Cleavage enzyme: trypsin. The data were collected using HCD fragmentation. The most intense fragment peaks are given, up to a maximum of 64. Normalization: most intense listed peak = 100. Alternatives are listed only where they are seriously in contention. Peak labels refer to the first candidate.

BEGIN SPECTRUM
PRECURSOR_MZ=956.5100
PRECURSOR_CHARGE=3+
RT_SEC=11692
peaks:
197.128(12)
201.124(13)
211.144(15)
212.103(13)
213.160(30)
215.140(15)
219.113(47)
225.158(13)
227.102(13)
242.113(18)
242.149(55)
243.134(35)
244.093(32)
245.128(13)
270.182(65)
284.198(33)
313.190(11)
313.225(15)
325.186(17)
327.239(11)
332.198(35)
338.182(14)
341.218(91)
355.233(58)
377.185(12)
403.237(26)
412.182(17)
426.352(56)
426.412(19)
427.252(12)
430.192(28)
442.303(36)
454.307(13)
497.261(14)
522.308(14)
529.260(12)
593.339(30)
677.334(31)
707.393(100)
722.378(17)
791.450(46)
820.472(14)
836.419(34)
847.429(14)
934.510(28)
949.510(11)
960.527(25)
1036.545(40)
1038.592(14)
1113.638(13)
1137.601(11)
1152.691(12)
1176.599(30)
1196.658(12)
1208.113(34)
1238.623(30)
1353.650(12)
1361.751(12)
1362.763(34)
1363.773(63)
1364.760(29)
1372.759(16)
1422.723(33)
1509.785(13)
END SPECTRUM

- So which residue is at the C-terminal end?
  R = arginine.

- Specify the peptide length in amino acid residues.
  Number of residues: 27.

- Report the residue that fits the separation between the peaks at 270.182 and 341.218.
  Delta = 71.036; match: alanine (A) (residue mass 71.037).

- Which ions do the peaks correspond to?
  int(AVA) (242.149), b3+ (270.182), int(VAI) (284.198), a4+ (313.225), int(IPN) (325.186), y2+ (338.182), b4+ (341.218), int(AVAI) (355.233), b5+ (454.307), y4+ (522.308), y5+ (593.339), y12++ (677.334), y6+ (722.378), y7+ (836.419), y8+ (949.510), y9+ (1036.545), y10+ (1137.601), y11+ (1238.623), y12+ (1353.650)

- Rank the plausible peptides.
  VAVAIPNRPPDAVLTDTTSLNQ(deam)AALYR
Conf.: 90%
Alternative assignments: VAVAIPNRPPDAVLTDTTSLN(deam)QAALYR (confidence 5%)